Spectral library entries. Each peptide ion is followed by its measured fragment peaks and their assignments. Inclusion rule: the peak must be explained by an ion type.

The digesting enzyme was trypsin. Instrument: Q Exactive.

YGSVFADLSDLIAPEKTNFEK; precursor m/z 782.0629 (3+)
102.056;50 <E immonium>
120.081;445 <F immonium>
129.102;144 <y1-H2O>
130.086;78 <y1-NH3>
136.076;999 <Y immonium>
145.060;30 <internal GS>
147.113;88 <y1>
159.113;181 <internal SV-CO>
187.108;32 <internal SV>
191.118;47 <internal FA-CO>
193.098;65 <a2>
199.108;25 <internal PE-CO>
201.123;103 <internal LS>
219.113;87 <internal FA>
221.092;438 <b2>
226.118;66 <internal GSV-H2O>
227.103;40 <internal PE>
229.118;124 <internal DL>
244.129;36 <internal GSV>
247.144;32 <internal VF>
258.144;31 <y2-H2O>
290.114;315 <b3-H2O>
298.140;31 <internal APE>
300.156;52 <internal ADL>
308.124;259 <b3>
316.151;96 <internal DLS>
334.141;241 <internal FAD>
355.197;89 <internal PEK>
389.179;30 <b4-H2O>
431.178;37 <internal DLSD>
537.272;33 <y4>
638.315;135 <y5>
717.356;82 <internal PEKTNF>
766.405;88 <y6>
975.476;47 <y8-NH3>
992.507;714 <y8>
1063.537;449 <y9>
1176.622;175 <y10>
1491.784;37 <y13>
Confidence: 0.99

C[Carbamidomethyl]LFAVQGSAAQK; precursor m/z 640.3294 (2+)
101.072;40 <Q immonium>
120.081;144 <F immonium>
129.103;281 <y1-H2O>
130.087;74 <y1-NH3>
133.043;152 <a1>
147.113;109 <y1>
171.114;23 <internal AV>
191.118;31 <internal FA-CO>
198.088;34 <internal GSA-H2O>
216.098;27 <internal GSA>
219.114;75 <internal FA>
228.136;23 <internal VQ>
246.128;999 <a2>
257.162;39 <y2-H2O>
258.146;89 <y2-NH3>
261.160;19 <internal LF>
274.123;314 <b2>
275.172;61 <y2>
287.136;38 <internal GSAA>
299.173;19 <internal AVQ>
346.210;84 <y3>
417.248;69 <y4>
421.191;278 <b3>
492.227;32 <b4>
504.280;33 <y5>
561.302;168 <y6>
671.354;44 <y7-H2O>
672.335;130 <y7-NH3>
689.360;93 <y7>
788.429;93 <y8>
842.443;69 <y9-NH3>
859.469;100 <y9>
1006.536;107 <y10>
Confidence: 0.99

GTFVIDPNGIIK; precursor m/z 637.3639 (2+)
120.081;999 <F immonium>
129.103;20 <y1-H2O>
130.087;18 <y1-NH3>
141.066;51 <b2-H2O>
147.113;41 <y1>
159.077;26 <b2>
212.103;51 <internal PN>
219.149;169 <internal FV-CO>
247.144;43 <internal FV>
260.197;61 <y2>
269.125;132 <internal PNG>
285.158;14 <internal NGI>
288.135;347 <b3-H2O>
306.146;71 <b3>
373.282;12 <y3>
377.219;22 <a4>
382.210;129 <internal PNGI>
384.152;74 <internal DPNG>
405.216;20 <b4>
430.305;53 <y4>
495.295;42 <internal PNGII>
544.348;19 <y5>
641.399;548 <y6>
756.426;113 <y7>
869.510;115 <y8>
968.580;34 <y9>
Confidence: 0.99

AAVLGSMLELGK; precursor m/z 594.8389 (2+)
102.056;206 <E immonium>
115.087;620 <a2>
129.103;785 <y1-H2O>
130.087;430 <y1-NH3>
143.082;908 <b2>
147.113;660 <y1>
204.134;605 <y2>
240.134;81 <internal LGS-H2O>
242.151;999 <b3>
258.091;239 <internal GSM-H2O>
258.146;82 <internal LGS>
276.102;159 <internal GSM>
317.219;749 <y3>
374.175;74 <internal MLE>
389.187;254 <internal LGSM>
428.250;194 <y4-H2O>
446.260;228 <y4>
559.347;181 <y5>
777.415;72 <y7>
834.442;941 <y8>
947.524;464 <y9>
Confidence: 0.99